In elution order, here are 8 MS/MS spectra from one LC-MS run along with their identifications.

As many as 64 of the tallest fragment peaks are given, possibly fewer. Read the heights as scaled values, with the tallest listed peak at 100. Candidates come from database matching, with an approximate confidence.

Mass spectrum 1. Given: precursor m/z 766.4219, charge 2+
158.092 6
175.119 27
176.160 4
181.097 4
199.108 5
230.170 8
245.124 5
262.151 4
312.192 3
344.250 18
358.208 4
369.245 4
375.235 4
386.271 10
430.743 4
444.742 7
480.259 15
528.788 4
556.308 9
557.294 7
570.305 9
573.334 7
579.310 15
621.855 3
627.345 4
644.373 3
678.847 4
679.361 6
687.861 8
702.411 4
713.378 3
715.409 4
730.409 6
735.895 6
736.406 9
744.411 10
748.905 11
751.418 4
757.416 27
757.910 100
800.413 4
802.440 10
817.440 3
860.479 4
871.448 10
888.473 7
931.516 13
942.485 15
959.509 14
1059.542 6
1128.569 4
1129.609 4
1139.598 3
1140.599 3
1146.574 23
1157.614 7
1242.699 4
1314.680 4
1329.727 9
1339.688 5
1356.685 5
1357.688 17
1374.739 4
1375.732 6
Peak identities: 175.12 -> y1 +R, 262.15 -> y2 +S, 375.24 -> y3 +L, 573.33 -> y5 +PT, 644.37 -> y6 +A, 715.41 -> y7 +A, 358.21 -> y7^2, 802.44 -> y8 +S, 1059.54 -> y10 +QE, 1146.57 -> y11 +S, 386.27 -> b1 +(tmt)-R, 730.41 -> b4 +SQE, 817.44 -> b5 +S, 888.47 -> b6 +A, 444.74 -> b6^2, 959.51 -> b7 +A, 480.26 -> b7^2, 528.79 -> b8^2 +P, 1157.61 -> b9 +T, 579.31 -> b9^2, 679.36 -> b11^2 +LS, 158.09 -> y1-NH3, 245.12 -> y2-NH3, 556.31 -> y5-NH3, 627.35 -> y6-NH3, 1128.57 -> y11-H2O, 713.38 -> b4-NH3, 800.41 -> b5-NH3, 871.45 -> b6-NH3, 942.49 -> b7-NH3, 1139.60 -> b9-H2O, 570.31 -> b9-H2O^2, 702.41 -> a4, 860.48 -> a6, 931.52 -> a7, 1129.61 -> a9, 757.42 -> precursor-H2O^2, 757.91 -> precursor-NH3^2, 181.10 -> internal PT-H2O, 199.11 -> internal PT, 312.19 -> internal PTL, 230.17 -> whole tag, 1140.60 -> b9-H2O 13C
ID: (tmt)-RSQESAAPTLSR 0.99
Calculated mass: 1530.8317 Da | Mass error: -1.6 ppm | Source protein: Mucin-5AC (MUC5AC, P98088) | Residues: 124-135 | Residues the ladder does not order: Q3-E4

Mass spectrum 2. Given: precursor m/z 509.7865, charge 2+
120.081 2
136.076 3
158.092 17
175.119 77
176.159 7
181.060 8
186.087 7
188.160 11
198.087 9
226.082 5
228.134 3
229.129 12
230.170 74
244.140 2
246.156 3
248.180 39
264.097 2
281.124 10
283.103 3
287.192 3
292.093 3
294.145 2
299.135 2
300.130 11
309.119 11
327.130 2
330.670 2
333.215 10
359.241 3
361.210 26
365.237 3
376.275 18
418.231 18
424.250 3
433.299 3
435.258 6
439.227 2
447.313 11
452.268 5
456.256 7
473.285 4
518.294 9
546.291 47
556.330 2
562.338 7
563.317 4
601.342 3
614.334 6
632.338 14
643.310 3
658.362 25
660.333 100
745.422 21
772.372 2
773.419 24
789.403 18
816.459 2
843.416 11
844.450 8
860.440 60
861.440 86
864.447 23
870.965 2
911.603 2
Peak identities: 175.12 -> y1 +R, 246.16 -> y2 +A, 359.24 -> y3 +L, 473.29 -> y4 +N, 601.34 -> y5 +Q, 658.36 -> y6 +G, 361.21 -> b1 +(tmt)-M, 418.23 -> b2 +G, 546.29 -> b3 +Q, 660.33 -> b4 +N, 773.42 -> b5 +L, 844.45 -> b6 +A, 158.09 -> y1-NH3, 229.13 -> y2-NH3, 456.26 -> y4-NH3, 643.31 -> b4-NH3, 333.22 -> a1, 518.29 -> a3, 632.34 -> a4, 745.42 -> a5, 816.46 -> a6, 186.09 -> internal GQ, 228.13 -> internal NL, 300.13 -> internal GQN, 230.17 -> whole tag
ID: (tmt)-MGQNLAR 0.99
Calculated mass: 1017.5592 Da | Mass error: -0.8 ppm | Source protein: Integrin beta-4 (ITGB4, P16144) | Residues: 152-158 | Residues the ladder does not order: none

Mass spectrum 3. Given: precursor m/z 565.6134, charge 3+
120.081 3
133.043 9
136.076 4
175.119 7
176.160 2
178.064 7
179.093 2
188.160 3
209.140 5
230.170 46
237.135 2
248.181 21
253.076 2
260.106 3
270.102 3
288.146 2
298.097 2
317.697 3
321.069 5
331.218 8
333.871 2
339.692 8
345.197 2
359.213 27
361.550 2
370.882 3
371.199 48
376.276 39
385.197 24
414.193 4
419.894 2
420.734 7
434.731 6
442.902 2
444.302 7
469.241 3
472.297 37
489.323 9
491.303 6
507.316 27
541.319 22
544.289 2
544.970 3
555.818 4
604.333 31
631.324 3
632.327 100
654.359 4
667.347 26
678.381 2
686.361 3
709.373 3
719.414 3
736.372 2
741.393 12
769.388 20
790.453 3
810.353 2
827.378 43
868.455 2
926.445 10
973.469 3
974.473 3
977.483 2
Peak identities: 376.28 -> y1 +K(tmt), 507.32 -> y2 +M, 667.35 -> y3 +C(cam), 827.38 -> y4 +C(cam), 414.19 -> y4^2, 926.45 -> y5 +V, 359.21 -> b1 +(tmt)-E, 472.30 -> b2 +L, 632.33 -> b3 +C(cam), 769.39 -> b4 +H, 385.20 -> b4^2, 868.46 -> b5 +V, 434.73 -> b5^2, 810.35 -> y4-NH3, 331.22 -> a1, 444.30 -> a2, 604.33 -> a3, 741.39 -> a4, 209.14 -> internal HV-CO, 237.14 -> internal HV, 260.11 -> internal VC(cam), 270.10 -> internal C(cam)H-CO, 298.10 -> internal C(cam)H, 321.07 -> internal C(cam)C(cam), 133.04 -> Imm-C(cam), 230.17 -> whole tag
ID: (tmt)-ELC(cam)HVC(cam)C(cam)MK(tmt) 0.99
Calculated mass: 1693.8178 Da | Mass error: +0.3 ppm | Source protein: Disintegrin and metalloproteinase domain-containing protein 10 (ADAM10, O14672) | Residues: 592-600 | Residues the ladder does not order: none

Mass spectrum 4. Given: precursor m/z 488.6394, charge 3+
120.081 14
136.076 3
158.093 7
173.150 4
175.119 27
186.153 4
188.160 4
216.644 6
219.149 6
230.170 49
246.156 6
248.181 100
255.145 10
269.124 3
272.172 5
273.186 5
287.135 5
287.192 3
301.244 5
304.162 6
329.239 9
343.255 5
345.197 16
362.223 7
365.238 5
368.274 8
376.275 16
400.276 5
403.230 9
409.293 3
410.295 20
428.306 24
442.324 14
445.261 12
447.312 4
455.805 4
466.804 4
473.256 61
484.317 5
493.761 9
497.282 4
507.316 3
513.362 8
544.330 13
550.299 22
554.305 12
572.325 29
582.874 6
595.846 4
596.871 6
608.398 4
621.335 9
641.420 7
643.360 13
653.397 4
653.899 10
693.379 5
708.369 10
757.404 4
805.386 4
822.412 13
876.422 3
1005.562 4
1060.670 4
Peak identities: 175.12 -> y1 +R, 272.17 -> y2 +P, 497.28 -> y4 +PQ, 554.31 -> y5 +G, 329.24 -> b1 +(tmt)-V, 442.32 -> b2 +L, 513.36 -> b3 +A, 641.42 -> b4 +Q, 455.81 -> b6^2 +LR, 484.32 -> b7^2 +G, 596.87 -> b9^2 +PQ, 158.09 -> y1-NH3, 255.15 -> y2-NH3, 693.38 -> y6-NH3, 1005.56 -> y9-NH3, 301.24 -> a1, 230.17 -> whole tag
ID: (tmt)-VLAQLRGPQPR 0.99
Calculated mass: 1462.8935 Da | Mass error: +1.9 ppm | Source protein: Seizure 6-like protein 2 (SEZ6L2, Q6UXD5) | Residues: 592-602 | Residues the ladder does not order: L5-R6, P8-Q9

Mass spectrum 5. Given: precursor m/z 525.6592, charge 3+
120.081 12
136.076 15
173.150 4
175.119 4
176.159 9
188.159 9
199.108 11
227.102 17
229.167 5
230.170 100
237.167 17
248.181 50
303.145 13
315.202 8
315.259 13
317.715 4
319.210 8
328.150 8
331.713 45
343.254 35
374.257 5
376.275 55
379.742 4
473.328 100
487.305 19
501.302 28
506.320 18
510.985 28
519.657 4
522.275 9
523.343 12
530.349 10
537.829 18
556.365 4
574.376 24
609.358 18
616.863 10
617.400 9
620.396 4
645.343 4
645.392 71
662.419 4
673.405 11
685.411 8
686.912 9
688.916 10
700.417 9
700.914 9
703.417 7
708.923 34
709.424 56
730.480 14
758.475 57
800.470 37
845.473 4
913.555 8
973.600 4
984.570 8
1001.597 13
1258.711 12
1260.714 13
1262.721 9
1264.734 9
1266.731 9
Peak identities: 376.28 -> y1 +K(tmt), 473.33 -> y2 +P, 237.17 -> y2^2, 574.38 -> y3 +T, 703.42 -> y4 +E, 800.47 -> y5 +P, 913.56 -> y6 +L, 616.86 -> y8^2 +YR, 343.25 -> b1 +(tmt)-L, 506.32 -> b2 +Y, 662.42 -> b3 +R, 331.71 -> b3^2, 1001.60 -> b6 +LPE, 501.30 -> b6^2, 556.37 -> y3-H2O, 685.41 -> y4-H2O, 645.39 -> b3-NH3, 758.48 -> b4-NH3, 379.74 -> b4-NH3^2, 984.57 -> b6-NH3, 315.26 -> a1, 973.60 -> a6, 519.66 -> precursor-H2O^3, 199.11 -> internal TP, 227.10 -> internal PE, 328.15 -> internal PET, 136.08 -> Imm-Y, 230.17 -> whole tag
ID: (tmt)-LYRLPETPK(tmt) 0.99
Calculated mass: 1573.9598 Da | Mass error: -2.5 ppm | Source protein: Glycylpeptide N-tetradecanoyltransferase 1 (NMT1, P30419) | Residues: 326-334 | Residues the ladder does not order: none

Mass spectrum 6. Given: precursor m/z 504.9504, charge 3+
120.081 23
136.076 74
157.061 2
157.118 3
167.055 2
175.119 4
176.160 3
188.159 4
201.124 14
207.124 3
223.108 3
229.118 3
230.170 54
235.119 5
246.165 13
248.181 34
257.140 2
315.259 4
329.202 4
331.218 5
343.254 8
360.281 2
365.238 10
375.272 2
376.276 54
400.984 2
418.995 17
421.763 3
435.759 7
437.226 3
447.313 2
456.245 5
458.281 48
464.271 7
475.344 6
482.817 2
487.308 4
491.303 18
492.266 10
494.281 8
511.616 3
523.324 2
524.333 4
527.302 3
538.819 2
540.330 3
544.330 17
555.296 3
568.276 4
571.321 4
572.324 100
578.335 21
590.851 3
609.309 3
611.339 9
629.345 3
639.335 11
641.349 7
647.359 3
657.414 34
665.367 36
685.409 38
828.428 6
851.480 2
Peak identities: 376.28 -> y1 +K(tmt), 491.30 -> y2 +D, 578.34 -> y3 +S, 665.37 -> y4 +S, 828.43 -> y5 +Y, 343.25 -> b1 +(tmt)-L, 458.28 -> b2 +D, 572.32 -> b3 +N, 685.41 -> b4 +I, 647.36 -> y4-H2O, 555.30 -> b3-NH3, 315.26 -> a1, 544.33 -> a3, 657.41 -> a4, 136.08 -> Imm-Y, 230.17 -> whole tag
ID: (tmt)-LDNIYSSDK(tmt) 0.99
Calculated mass: 1511.8237 Da | Mass error: +3.7 ppm | Source protein: Apolipoprotein B-100 (APOB, P04114) | Residues: 1770-1778 | Residues the ladder does not order: none

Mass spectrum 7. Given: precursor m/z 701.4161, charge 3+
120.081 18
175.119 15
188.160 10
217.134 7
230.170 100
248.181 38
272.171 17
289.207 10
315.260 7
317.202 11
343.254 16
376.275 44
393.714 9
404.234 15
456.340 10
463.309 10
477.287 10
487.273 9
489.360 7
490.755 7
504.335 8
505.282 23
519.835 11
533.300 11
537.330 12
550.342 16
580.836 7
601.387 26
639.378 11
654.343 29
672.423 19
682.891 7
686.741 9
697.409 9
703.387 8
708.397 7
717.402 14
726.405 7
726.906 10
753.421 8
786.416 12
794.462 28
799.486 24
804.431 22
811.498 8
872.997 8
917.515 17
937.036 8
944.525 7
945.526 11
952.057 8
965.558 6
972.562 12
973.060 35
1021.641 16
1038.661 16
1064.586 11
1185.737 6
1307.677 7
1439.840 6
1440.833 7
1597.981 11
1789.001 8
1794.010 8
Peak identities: 376.28 -> y1 +K(tmt), 504.34 -> y2 +Q, 601.39 -> y3 +P, 672.42 -> y4 +A, 1038.66 -> y7 +PIR, 519.84 -> y7^2, 1185.74 -> y8 +F, 799.49 -> y12^2, 317.20 -> b1 +(tmt)-S, 404.23 -> b2 +S, 505.28 -> b3 +T, 703.39 -> b5 +PT, 804.43 -> b6 +T, 917.52 -> b7 +I, 1064.59 -> b8 +F, 811.50 -> y5-NH3, 1021.64 -> y7-NH3, 487.27 -> b3-H2O, 786.42 -> b6-H2O, 289.21 -> a1, 477.29 -> a3, 120.08 -> Imm-F, 230.17 -> whole tag
ID: (tmt)-SSTPTTIFPIRAPQK(tmt) 0.99
Calculated mass: 2101.2301 Da | Mass error: -1.7 ppm | Source protein: THO complex subunit 6 (THOC6, Q86W42) | Residues: 248-262 | Residues the ladder does not order: P4-T5, P9-R11
Likely co-fragmented peptide: (tmt)-SYRDQTIVDPFSSK(tmt), 3+, precursor 701.05. Ions: 463.31 -> y2, 550.34 -> y3, 697.41 -> y4, 794.46 -> y5, 1307.68 -> b9

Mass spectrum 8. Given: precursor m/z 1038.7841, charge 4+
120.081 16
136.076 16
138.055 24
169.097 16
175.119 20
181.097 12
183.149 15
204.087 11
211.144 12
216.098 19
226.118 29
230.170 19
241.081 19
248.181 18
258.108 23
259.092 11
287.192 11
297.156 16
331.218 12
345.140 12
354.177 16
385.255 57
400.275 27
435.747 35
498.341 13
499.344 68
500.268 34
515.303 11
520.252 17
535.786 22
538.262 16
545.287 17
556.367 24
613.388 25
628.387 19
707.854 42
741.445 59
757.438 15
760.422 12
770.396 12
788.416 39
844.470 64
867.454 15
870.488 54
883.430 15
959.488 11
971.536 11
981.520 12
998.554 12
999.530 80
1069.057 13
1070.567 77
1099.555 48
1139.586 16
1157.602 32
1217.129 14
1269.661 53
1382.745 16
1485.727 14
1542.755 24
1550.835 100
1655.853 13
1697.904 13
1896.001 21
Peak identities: 175.12 -> y1 +R, 385.26 -> y3 +PL, 498.34 -> y4 +I, 757.44 -> y6 +C(cam)V, 844.47 -> y7 +S, 959.49 -> y8 +D, 287.19 -> b1 +(tmt)-G, 400.28 -> b2 +L, 499.34 -> b3 +V, 556.37 -> b4 +G, 613.39 -> b5 +G, 741.45 -> b6 +Q, 870.49 -> b7 +E, 999.53 -> b8 +E, 1070.57 -> b9 +A, 1157.60 -> b10 +S, 1485.73 -> b13 +QEA, 1542.76 -> b14 +G, 1655.85 -> b15 +L, 1099.56 -> y10-CH4SO, 1269.66 -> y12-CH4SO, 1382.75 -> y13-CH4SO, 1550.84 -> y15-CH4SO, 1697.90 -> y16-CH4SO, 1896.00 -> y18-CH4SO, 981.52 -> b8-H2O, 1139.59 -> b10-H2O, 971.54 -> a8, 169.10 -> internal PA, 183.15 -> internal LP-CO, 211.14 -> internal LP, 216.10 -> internal SQ, 226.12 -> internal PAG, 241.08 -> internal EE-H2O, 258.11 -> internal QE, 259.09 -> internal EE, 297.16 -> internal PAGA, 345.14 -> internal SQE, 354.18 -> internal PAGAG, 120.08 -> Imm-F, 230.17 -> whole tag
ID: (tmt)-GLVGGQEEASQEAGLPAGAGPSPTFPALGIGM(ox)DSC(cam)VIPLR 0.90
Calculated mass: 4151.0870 Da | Mass error: +4.9 ppm | Source protein: Selenide, water dikinase 2 (SEPHS2, Q99611) | Residues: 88-127 | Residues the ladder does not order: Q11-A13, P16-M32, C35-V36, P38-L39

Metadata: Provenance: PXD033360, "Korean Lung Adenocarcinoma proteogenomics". Organism: Homo sapiens. Sample conditions: material: lung tissue; clinical group: never-smoker lung adenocarcinoma without EGFR or ALK alteration; extract: tryptic peptides, high-pH reversed-phase fraction, global proteome; fraction: 20. Proteolysis: trypsin. How were the spectra acquired? On Q Exactive, using HCD.